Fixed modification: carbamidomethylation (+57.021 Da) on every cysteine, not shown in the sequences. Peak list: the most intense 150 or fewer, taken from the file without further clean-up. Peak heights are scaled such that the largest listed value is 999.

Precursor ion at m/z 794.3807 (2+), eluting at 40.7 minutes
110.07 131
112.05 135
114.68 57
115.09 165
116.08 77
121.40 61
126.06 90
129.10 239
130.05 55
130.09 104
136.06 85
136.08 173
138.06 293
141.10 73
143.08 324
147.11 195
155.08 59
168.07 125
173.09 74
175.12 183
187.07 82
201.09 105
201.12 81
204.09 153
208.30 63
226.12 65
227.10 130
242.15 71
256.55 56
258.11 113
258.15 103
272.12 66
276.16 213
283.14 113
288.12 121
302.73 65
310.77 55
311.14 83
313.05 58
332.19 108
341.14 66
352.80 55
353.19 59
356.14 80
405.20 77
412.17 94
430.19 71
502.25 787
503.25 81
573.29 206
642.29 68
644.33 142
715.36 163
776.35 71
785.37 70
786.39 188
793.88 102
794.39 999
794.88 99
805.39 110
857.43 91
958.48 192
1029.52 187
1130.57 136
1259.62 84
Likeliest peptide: AAEGETATAAAAAPEEK
P(correct): 0.99
Formula: C65H106N18O28
Calculated mass: 1586.7424 Da
Cleavage: one end was not made by the enzyme
Stretches of unproven order: none
Marked peaks:
a2+	115.09
y1-H2O+	129.10
y1-NH3+	130.09
b2+	143.08
y1+	147.11
int(TA-H2O)	155.08
int(TA)	173.09
int(EG)	187.07
int(AE)	201.09
int(PE)	227.10
int(AEG)	258.11
y2-H2O+	258.15
b3+	272.12
y2+	276.16
int(GET)	288.12
b4-H2O+	311.14
int(PEE)	356.14
y3+	405.20
y4+	502.25
y4+ iso1	503.25
y5+	573.29
y6+	644.33
y7+	715.36
parent-H2O++	785.37
y8+	786.39
y9+	857.43
y10+	958.48
y11+	1029.52
y12+	1130.57
y13+	1259.62

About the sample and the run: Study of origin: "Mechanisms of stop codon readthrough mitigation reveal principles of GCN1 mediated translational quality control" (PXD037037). Organisms in this study: Caenorhabditis elegans and Homo sapiens. The peptides result from digestion with trypsin. Instrument and fragmentation method: Q Exactive HF, HCD.